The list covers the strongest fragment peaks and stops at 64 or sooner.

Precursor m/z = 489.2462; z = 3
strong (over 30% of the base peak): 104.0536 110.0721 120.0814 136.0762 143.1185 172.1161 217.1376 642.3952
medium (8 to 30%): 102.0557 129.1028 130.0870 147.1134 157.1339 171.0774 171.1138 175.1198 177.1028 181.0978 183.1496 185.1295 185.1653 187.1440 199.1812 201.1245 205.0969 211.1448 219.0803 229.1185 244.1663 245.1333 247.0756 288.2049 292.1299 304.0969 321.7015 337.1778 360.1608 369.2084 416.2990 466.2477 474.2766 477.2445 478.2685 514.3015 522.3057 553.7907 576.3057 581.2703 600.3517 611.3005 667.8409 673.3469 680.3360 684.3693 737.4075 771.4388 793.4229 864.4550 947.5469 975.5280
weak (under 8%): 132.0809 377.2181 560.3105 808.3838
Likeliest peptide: MLDMGFEPQ[+0.9840]IRK
Match confidence: 99%
Modifications: deamidation on Q9 | Elemental formula: C64H104N16O19S2 | Calculated mass: 1464.7105 Da | Mass error: +4.3 ppm | Intensity explained: 44% | Bonds covered: 8 of 11
Annotation:
102.0557,imm E
104.0536,imm M
120.0814,imm F
129.1028,y1-H2O+
130.0870,y1-NH3+
147.1134,y1+
217.1376,a2+
245.1333,b2+
304.0969,internal DMG
321.7015,y5++
360.1608,b3+
377.2181,y6-H2O++
416.2990,y3+
553.7907,y9++
611.3005,y10++
642.3952,y5+
667.8409,y11++
771.4388,y6+
975.5280,y8+

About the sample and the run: Sample organism: Homo sapiens. Sample details: material: cells; extract: HLA class I bound peptides (immunoprecipitation); fraction: SCX fraction 2. Fragmentation was carried out by HCD.